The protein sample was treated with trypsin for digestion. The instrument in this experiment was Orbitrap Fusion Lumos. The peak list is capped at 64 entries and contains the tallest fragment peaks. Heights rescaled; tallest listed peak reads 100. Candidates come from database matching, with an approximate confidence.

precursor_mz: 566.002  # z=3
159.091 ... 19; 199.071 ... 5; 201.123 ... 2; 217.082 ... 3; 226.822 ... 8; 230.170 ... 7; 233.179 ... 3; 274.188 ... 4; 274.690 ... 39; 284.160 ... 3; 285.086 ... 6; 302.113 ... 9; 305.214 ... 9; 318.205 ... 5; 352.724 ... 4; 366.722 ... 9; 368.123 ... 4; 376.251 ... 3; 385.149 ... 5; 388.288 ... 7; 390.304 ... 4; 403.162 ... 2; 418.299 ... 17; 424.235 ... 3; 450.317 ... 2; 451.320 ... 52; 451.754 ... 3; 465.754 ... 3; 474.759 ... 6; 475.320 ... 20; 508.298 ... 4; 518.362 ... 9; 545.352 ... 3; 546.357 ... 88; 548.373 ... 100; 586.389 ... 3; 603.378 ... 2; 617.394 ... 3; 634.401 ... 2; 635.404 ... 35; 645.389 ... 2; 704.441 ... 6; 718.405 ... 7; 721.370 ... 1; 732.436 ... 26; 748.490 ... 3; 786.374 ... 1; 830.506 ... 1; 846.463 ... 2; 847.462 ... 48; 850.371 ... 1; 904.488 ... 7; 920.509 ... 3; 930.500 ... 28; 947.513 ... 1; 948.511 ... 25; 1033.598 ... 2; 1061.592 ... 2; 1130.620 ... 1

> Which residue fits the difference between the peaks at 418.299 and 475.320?
The two peaks differ by 57.021; this matches glycine (G), residue mass 57.021.

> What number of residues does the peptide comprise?
10 amino acid residues.

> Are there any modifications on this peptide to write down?
Yes, the peptide bears a TMTpro tag on the N-terminus and a TMTpro tag on K10.

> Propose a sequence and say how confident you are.
[TMTpro]-LGAWDTLSPK[TMTpro] (0.99)

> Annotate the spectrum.
451.320 = y(1) | 548.373 = y(2) | 274.690 = y(2)++ | 635.404 = y(3) | 318.205 = y(3)++ | 748.490 = y(4) | 418.299 = b(1) | 475.320 = b(2) | 546.357 = b(3) | 732.436 = b(4) | 847.462 = b(5) | 948.511 = b(6) | 1061.592 = b(7) | 617.394 = y(3)-H2O | 930.500 = b(6)-H2O | 1130.620 = b(8)-H2O | 390.304 = a(1) | 518.362 = a(3) | 704.441 = a(4) | 1033.598 = a(7) | 199.071 = internal DT-H2O | 201.123 = internal LS | 217.082 = internal DT | 302.113 = internal WD | 385.149 = internal WDT-H2O | 403.162 = internal WDT | 159.091 = imm(W) | 305.214 = cleaved tag

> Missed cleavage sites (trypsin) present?
None present.